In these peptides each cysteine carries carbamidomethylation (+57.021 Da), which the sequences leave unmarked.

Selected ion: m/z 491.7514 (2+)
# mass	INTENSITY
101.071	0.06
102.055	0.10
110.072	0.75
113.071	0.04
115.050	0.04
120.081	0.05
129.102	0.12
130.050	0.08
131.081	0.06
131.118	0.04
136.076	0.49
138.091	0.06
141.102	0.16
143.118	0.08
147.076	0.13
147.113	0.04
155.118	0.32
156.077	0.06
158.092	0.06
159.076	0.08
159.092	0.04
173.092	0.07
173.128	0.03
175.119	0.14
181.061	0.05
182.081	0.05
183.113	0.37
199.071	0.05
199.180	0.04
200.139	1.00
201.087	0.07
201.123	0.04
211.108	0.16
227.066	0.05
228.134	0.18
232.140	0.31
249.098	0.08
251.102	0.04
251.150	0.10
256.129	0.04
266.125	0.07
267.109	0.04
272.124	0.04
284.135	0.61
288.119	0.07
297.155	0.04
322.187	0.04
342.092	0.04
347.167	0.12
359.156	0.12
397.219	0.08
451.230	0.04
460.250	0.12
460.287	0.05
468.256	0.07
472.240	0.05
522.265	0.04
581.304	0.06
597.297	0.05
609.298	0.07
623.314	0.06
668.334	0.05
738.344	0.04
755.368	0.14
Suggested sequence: NLSAEALHQ (high)
Mods: none; Calculated monoisotopic mass: 981.4880 Da; Intensity explained: 61%; Backbone bonds with an ion: 7 of 8; Protein match: Methyl-accepting chemotaxis sensory transducer (Synpcc7942_1015, Q31PH4); Protein's organism: Synechococcus elongatus; Precursor neutral mass: 981.488 Da; Termini: one end was not made by the enzyme; Order not shown by the fragments: N1-L2
Assigned peaks: Q immonium at 101.071; E immonium at 102.055; H immonium at 110.072; y1-NH3 at 130.050; int SA-CO at 131.081; y1 at 147.076; int SA at 159.076; int AE-CO at 173.092; int LS-CO at 173.128; int LS-H2O at 183.113; a2 at 200.139; int AE at 201.087; int LS at 201.123; b2-NH3 at 211.108; b2 at 228.134; int LH at 251.150; y2-H2O at 266.125; y2-NH3 at 267.109; int AEA at 272.124; y2 at 284.135; int SAE at 288.119; b3-H2O at 297.155; int ALH at 322.187; int SAEA at 359.156; y3 at 397.219; y4-NH3 at 451.230; y4 at 468.256; y5 at 597.297; y6 at 668.334; y7-NH3 at 738.344; y7 at 755.368

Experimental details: This sample is of Synechococcus elongatus PCC 7942 = FACHB-805 origin. The sample: strain: PCC 7942; material: isolated thylakoid membranes; genotype: wild type; medium: BG11; treatment: growth light (40 µmol photons m-2 s-1); time: 14 days. The enzyme used for digestion was trypsin. The mass spectrometer used for acquisition was Q Exactive.